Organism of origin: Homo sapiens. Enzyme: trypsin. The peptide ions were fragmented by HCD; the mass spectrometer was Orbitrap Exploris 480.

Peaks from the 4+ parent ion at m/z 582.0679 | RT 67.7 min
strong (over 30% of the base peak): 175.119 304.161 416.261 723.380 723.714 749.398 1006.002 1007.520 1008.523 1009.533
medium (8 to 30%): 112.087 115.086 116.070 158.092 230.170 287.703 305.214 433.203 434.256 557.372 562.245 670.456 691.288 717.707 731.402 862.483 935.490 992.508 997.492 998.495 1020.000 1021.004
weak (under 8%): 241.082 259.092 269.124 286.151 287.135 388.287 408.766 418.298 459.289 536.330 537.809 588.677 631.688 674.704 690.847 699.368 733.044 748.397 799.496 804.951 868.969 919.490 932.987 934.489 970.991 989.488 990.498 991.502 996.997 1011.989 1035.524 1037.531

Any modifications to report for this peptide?
Yes. Modification(s): a TMTpro tag on the N-terminus and a TMTpro tag on K8.

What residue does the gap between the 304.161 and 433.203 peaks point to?
The gap equals 129.042 and corresponds to glutamate (E), which has a residue mass of 129.043.

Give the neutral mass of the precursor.
2324.242 Da, obtained as 4 × (m/z − 1.00728).

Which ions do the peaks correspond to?
y1 175.119, y2 304.161, y3 433.203, y4 562.245, y5 691.288, y8(2+) 690.847, b1 418.298, b2(2+) 287.703, b4(2+) 408.766, b6(2+) 537.809, b9(3+) 588.677, b10(3+) 631.688, b11(3+) 674.704, y1-17 158.092, y2-18 286.151, y2-17 287.135, b2-17 557.372, b3-17 670.456, b4-17 799.496, immonium R-17 112.087, tag ion 305.214

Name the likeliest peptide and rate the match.
[TMTpro]-LRLEEEQK[TMTpro]EEEER
Match probability: 0.99

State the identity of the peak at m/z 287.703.
m/z 287.703 corresponds to b2(2+), i.e. the first 2 residues (LR), charge 2+.

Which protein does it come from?
DDRGK domain-containing protein 1 (DDRGK1, Q96HY6), residues 163 to 175.